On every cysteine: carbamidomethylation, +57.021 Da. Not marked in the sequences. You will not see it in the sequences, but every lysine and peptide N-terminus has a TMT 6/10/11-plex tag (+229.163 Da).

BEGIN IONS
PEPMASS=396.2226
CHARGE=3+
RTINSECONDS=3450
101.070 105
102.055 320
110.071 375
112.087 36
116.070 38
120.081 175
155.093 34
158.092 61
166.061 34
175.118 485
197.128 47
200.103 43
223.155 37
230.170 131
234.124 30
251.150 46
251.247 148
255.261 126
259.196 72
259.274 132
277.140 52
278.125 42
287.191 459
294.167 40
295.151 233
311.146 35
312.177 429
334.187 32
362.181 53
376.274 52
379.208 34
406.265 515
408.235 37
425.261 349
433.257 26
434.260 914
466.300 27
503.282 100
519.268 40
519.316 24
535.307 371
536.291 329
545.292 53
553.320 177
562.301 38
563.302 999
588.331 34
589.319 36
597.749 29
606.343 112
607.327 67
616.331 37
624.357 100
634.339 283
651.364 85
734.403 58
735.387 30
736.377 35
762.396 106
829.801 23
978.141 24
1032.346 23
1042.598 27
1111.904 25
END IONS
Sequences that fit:
#1 GFEAQIHR 99%
Chemical formula: C50[13C]4H84N15[15N]O14
Calculated mass: 1185.6457 Da
Share of listed intensity explained: 84%
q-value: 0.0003
From protein: Dynein heavy chain, axonemal (MGAL_10B085544, A0A8B6FT09)
Protein positions: 3518-3525
Taxon: Mytilus galloprovincialis
Measured neutral mass: 1185.646 Da
Annotated peaks: 175.118 y1, 312.177 y2, 425.261 y3, 553.320 y4, 624.357 y5, 287.191 b1, 434.260 b2, 563.302 b3, 634.339 b4, 762.396 b5, 158.092 y1-NH3, 294.167 y2-H2O, 295.151 y2-NH3, 408.235 y3-NH3, 536.291 y4-NH3, 607.327 y5-NH3, 735.387 y6-H2O, 736.377 y6-NH3, 545.292 b3-H2O, 616.331 b4-H2O, 259.196 a1, 406.265 a2, 535.307 a3, 606.343 a4, 734.403 a5, 200.103 internal AQ, 223.155 internal IH-CO, 251.150 internal IH, 379.208 internal QIH, 101.070 imm(Q), 102.055 imm(E), 110.071 imm(H), 112.087 imm(R-NH3), 120.081 imm(F), 230.170 intact tag

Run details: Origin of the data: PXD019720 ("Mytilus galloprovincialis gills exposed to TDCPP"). The biological material was derived from Mytilus galloprovincialis. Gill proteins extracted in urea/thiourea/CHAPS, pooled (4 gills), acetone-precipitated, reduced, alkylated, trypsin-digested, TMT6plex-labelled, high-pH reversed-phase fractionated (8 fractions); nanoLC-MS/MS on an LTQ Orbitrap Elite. Experimental condition: run type: fraction series; material: gills; mixed conditions: control, solvent control (acetone) and TDCPP 10 µg/L at 7 and 28 days; extract: high pH reversed-phase peptide fraction; fraction: fraction 4. The protein sample was treated with trypsin for digestion. The mass spectrometer was LTQ Orbitrap Elite.